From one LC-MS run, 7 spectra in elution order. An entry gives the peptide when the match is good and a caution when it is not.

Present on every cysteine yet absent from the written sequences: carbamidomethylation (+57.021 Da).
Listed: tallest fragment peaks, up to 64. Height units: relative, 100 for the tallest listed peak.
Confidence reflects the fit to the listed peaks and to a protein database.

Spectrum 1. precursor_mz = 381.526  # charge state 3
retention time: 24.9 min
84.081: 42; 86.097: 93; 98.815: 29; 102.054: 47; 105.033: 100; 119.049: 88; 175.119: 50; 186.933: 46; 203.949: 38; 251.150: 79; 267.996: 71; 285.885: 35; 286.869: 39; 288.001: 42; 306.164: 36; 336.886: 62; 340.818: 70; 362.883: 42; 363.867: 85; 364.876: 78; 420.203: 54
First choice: LHETLENMR, 0.98
Chemical formula: C47H79N15O16S
Peak labels:
86.10  imm L/I
102.05  imm E
175.12  y(1)
251.15  b(2)
306.16  y(2)
420.20  y(3)

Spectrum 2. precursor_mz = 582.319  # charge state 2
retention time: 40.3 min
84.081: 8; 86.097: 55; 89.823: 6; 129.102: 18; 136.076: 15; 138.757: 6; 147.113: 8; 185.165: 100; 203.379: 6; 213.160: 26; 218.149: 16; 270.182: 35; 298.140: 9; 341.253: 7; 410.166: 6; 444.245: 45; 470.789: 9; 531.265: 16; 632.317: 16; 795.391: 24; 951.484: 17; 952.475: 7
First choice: VIGVYTSPEAK, 0.99
Chemical formula: C53H86N12O17
Peak labels:
84.08  imm K-NH3
86.10  imm L/I
129.10  y(1)-H2O
136.08  imm Y
147.11  y(1)
185.17  a(2)
213.16  b(2)
218.15  y(2)
270.18  b(3)
298.14  internal PEA
444.25  y(4)
632.32  y(6)
795.39  y(7)
951.48  y(9)

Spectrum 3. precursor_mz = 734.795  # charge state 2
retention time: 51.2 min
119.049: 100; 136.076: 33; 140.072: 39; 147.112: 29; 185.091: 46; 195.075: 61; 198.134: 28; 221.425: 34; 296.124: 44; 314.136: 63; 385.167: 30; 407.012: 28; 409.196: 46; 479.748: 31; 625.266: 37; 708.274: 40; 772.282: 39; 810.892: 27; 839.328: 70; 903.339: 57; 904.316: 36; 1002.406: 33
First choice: ETTAYMM[+15.9949]TDMMK, 0.50; else ETTAYM[+15.9949]MTDMMK, 0.40
The fragments leave the site open.
Peak labels (top candidate):
136.08  imm Y
147.11  y(1)
314.14  b(3)-H2O
385.17  b(4)-H2O
409.20  y(3)
625.27  y(5)
903.34  y(7)
1002.41  y(8)-CH4SO

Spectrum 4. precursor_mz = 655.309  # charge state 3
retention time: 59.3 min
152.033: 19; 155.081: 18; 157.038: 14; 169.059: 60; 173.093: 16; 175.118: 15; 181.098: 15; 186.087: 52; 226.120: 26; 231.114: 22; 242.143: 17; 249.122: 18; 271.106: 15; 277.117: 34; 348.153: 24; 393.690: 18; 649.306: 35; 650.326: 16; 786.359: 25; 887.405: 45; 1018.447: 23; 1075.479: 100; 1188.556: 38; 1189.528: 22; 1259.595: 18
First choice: GQFEAATALGMTHNQTMR, 0.99
Chemical formula: C81H130N26O27S2
Peak labels:
155.08  internal AT-H2O
169.06  b(2)-NH3
173.09  internal AT
175.12  y(1)
186.09  b(2)
249.12  internal FE-CO
277.12  internal FE
348.15  internal FEA
393.69  y(6)^2
649.31  y(5)
786.36  y(6)
887.41  y(7)
1018.45  y(8)
1075.48  y(9)
1188.56  y(10)
1259.60  y(11)

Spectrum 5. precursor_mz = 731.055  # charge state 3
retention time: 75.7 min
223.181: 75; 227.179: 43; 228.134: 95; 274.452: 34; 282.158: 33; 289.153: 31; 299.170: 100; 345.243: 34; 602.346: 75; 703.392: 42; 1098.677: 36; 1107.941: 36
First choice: INAIGDLTGYDLIETPETKK, 0.60
Peak labels:
228.13  b(2)
299.17  b(3)
602.35  y(5)
703.39  y(6)

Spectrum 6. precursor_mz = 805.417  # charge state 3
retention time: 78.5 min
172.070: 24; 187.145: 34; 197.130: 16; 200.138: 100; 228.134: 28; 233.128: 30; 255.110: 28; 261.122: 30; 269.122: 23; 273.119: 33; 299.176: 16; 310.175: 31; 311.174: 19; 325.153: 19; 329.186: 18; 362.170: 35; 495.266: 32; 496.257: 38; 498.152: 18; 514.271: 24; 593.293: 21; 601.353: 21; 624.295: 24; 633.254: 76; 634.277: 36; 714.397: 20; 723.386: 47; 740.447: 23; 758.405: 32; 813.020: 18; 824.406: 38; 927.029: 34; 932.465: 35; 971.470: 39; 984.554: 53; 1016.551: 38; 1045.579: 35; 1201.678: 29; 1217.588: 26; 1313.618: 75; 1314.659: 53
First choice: NIANTILPYTPGSTFTVENAYK, 0.90
Chemical formula: C110H168N26O35
Peak labels:
200.14  a(2)
228.13  b(2)
299.18  b(3)
310.18  y(2)
362.17  internal PYT
496.26  b(5)-H2O
514.27  b(5)
624.30  y(5)
824.41  y(7)
971.47  y(8)
1313.62  y(12)

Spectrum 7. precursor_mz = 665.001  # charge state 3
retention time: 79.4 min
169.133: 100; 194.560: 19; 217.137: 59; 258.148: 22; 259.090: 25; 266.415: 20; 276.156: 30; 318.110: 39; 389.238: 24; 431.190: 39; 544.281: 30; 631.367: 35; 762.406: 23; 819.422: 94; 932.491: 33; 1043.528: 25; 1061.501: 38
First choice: LMTKEEAEELGMELLEK, 0.90
Chemical formula: C85H145N19O31S2
Peak labels:
217.14  a(2)
258.15  y(2)-H2O
276.16  y(2)
318.11  internal GME
389.24  y(3)
631.37  y(5)
762.41  y(6)
819.42  y(7)
1043.53  y(9)-H2O
1061.50  b(9)

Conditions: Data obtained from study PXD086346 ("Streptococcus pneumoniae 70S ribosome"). The specimen is from Streptococcus pneumoniae TIGR4. Sample details: strain: TIGR4; material: purified 70S ribosome; genotype: wild type; extract: in-gel trypsin digest, three gel slices. Protein cleavage by trypsin. These spectra were measured on Q Exactive HF.